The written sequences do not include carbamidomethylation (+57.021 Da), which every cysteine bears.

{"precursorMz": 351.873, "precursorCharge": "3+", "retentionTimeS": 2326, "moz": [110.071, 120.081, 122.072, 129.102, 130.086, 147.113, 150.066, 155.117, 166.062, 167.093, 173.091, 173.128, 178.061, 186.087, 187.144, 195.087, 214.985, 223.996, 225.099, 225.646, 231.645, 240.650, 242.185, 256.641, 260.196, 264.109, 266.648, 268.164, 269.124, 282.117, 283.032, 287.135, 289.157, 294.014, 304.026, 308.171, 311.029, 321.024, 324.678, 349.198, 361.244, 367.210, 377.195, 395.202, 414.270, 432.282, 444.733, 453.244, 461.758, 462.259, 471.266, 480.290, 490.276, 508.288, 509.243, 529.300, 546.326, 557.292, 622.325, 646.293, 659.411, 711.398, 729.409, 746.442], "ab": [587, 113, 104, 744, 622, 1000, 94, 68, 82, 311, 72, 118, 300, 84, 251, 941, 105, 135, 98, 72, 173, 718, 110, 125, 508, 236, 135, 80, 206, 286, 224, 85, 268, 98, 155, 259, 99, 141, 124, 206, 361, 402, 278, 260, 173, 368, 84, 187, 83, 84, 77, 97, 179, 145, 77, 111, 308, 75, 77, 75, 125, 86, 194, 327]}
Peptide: LGHSINATLK
Match confidence: confident, 99%
PTMs: none | Formula: C46H80N14O14 | Theoretical neutral mass: 1052.5978 Da | Matched intensity: 68% | Bond coverage: 7 of 9 | Species: Helicobacter cinaedi | Observed mass: 1052.597 Da | Stretches of unproven order: L1-H3
Peak identities:
imm H: 110.071
y1-H2O: 129.102
y1-NH3: 130.086
y1: 147.113
int(GH-CO): 167.093
int(AT): 173.091
int(NA): 186.087
int(GH): 195.087
int(HS): 225.099
y2-H2O: 242.185
y2: 260.196
int(GHS-H2O): 264.109
int(NAT-H2O): 269.124
int(GHS): 282.117
int(NAT): 287.135
b3: 308.171
y3: 361.244
a4: 367.210
b4-H2O: 377.195
b4: 395.202
y4-H2O: 414.270
y4: 432.282
y9-H2O^2+: 461.758
y9-NH3^2+: 462.259
a5: 480.290
b5-H2O: 490.276
b5: 508.288
y5-NH3: 529.300
y5: 546.326
b6: 622.325
y6: 659.411
y7-NH3: 729.409
y7: 746.442

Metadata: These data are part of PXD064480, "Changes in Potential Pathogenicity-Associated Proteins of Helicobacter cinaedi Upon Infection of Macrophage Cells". The sample material stems from Helicobacter cinaedi CCUG 18818 = ATCC BAA-847. Protease for the digest: trypsin. Mass spectrometer used: Q Exactive HF.